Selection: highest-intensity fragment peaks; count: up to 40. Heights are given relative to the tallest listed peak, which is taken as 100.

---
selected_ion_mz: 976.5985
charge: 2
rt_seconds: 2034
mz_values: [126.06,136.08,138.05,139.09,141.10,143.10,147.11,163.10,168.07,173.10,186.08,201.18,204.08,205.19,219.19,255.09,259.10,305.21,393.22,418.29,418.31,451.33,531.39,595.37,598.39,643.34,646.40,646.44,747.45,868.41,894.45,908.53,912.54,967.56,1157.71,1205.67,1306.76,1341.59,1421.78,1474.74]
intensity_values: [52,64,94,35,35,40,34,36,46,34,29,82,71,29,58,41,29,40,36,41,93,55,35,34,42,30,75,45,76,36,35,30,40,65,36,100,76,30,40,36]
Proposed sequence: (itraq8)-ILDTPSLLAEGSK(itraq8) (almost certain, 99%)
Monoisotopic mass: 1951.1451 Da; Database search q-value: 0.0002
Interpreted peaks: 305.21 tag ion | 531.39 b2 | 595.37 y3 | 646.40 b3 | 747.45 b4 | 908.53 y6 | 967.56 parent-H2O^2 | 1157.71 b8 | 1306.76 y10 | 1421.78 y11

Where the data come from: Source species: Arachis hypogaea. Proteins were cut into peptides with trypsin. Run on TripleTOF 5600.